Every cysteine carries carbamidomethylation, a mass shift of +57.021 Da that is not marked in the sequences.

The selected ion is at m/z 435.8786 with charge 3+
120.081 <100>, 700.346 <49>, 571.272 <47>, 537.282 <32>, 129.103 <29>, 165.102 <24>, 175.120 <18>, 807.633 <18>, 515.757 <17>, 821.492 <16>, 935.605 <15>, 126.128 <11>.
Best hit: FQSDKYSFQR
Confidence in the match: probable, 90%
Modifications: none
Molecular formula: C59H84N16O18
Monoisotopic mass: 1304.6149 Da
Precursor mass error: -0.7 ppm
Backbone bonds with an ion: 4 of 9
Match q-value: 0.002
Protein: Sacsin (SACS, Q9NZJ4)
Location: 4387-4396
Observed mass: 1304.614 Da
Residues whose order the peaks leave open: F1-Q2, S3-K5, S7-Q9
Peak annotations: 120.081: imm. F, 175.120: y1, 515.757: y8++, 537.282: y4, 571.272: y9-NH3++, 700.346: y5

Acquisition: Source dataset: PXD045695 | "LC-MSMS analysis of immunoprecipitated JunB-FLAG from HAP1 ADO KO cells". Source species: Homo sapiens. Sample conditions: strain: HAP1; material: cells; genotype: ADO knockout, transfected with JUNB-FLAG plasmid; health: chronic myelogenous leukemia derived cell line; treatment: non-targeting control siRNA; dose: 25 nM siRNA; medium: IMDM; extract: JUNB-FLAG immunoprecipitation (Flag-Trap), Arg-C digest. Fragmentation: HCD; instrument: Orbitrap Eclipse.